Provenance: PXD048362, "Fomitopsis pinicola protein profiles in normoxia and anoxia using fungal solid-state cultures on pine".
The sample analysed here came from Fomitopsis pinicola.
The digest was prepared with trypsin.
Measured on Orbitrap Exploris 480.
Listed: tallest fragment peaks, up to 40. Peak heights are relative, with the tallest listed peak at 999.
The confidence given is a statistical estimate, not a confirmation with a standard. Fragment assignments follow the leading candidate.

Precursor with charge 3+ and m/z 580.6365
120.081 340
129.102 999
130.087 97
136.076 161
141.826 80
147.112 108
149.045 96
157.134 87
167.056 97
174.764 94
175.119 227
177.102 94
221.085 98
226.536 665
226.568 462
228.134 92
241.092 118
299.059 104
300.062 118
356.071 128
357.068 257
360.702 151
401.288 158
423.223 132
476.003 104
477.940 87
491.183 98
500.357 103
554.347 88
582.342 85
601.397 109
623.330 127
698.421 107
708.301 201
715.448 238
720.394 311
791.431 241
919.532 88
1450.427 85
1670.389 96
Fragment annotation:
147.112 → y1
423.223 → y3
623.330 → y5
720.394 → y6
360.702 → y6 2+
791.431 → y7
919.532 → y8
708.301 → b5
129.102 → y1-H2O
130.087 → y1-NH3
120.081 → immonium F
136.076 → immonium Y
Proposed sequence: KDWYDIKAPSIFEK (confidence 0.99)
PTMs: none; Monoisotopic mass: 1738.8930 Da; Backbone bonds with an ion: 7 of 13; Measured neutral mass: 1738.888 Da